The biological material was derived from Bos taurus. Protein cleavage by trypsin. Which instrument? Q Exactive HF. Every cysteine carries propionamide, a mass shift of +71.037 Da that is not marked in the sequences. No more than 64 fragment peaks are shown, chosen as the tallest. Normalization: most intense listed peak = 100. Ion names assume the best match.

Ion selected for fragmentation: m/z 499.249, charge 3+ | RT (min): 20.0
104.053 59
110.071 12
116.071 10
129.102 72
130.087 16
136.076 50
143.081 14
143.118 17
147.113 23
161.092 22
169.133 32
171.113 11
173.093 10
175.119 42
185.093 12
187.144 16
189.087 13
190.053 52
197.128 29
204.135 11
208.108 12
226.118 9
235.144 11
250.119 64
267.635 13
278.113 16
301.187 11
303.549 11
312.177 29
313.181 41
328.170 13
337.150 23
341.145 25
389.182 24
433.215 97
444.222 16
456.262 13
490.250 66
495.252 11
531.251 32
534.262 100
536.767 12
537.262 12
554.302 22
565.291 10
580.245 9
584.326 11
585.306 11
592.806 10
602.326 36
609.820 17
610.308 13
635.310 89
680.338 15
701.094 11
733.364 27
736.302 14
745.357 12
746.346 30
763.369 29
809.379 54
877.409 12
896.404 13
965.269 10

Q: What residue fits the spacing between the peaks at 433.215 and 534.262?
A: Gap: 101.047 | Match: threonine (T) | Residue mass: 101.048

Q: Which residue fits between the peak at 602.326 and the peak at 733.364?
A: It works out to 131.038, which fits methionine (M) (residue mass 131.040).

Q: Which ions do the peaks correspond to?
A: 534.26 = y(5), 433.22 = y(4), 635.31 = y(6), 250.12 = a(2), 104.05 = imm(M), 136.08 = imm(Y), 175.12 = y(1), 602.33 = b(5), 169.13 = PV-CO internal, 746.35 = y(7)-NH3, 763.37 = y(7), 197.13 = PV internal, 733.36 = b(6), 389.18 = b(3)-NH3, 609.82 = y(11)^2+, 278.11 = b(2), 328.17 = PVM internal, 456.26 = KPVM internal, 267.64 = y(5)^2+, 208.11 = y(4)-H2O^2+, 536.77 = y(10)-H2O^2+, 745.36 = y(7)-H2O, 585.31 = b(5)-NH3

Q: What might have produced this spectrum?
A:
* NYKPVMQTTGNSR - confident

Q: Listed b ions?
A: b2, b5 and b6.

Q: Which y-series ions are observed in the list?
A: y1, y4, y5, y6, y7 and y11.

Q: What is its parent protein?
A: Neutral cholesterol ester hydrolase 1 (NCEH1, Q1JQE6), residues 299 to 311.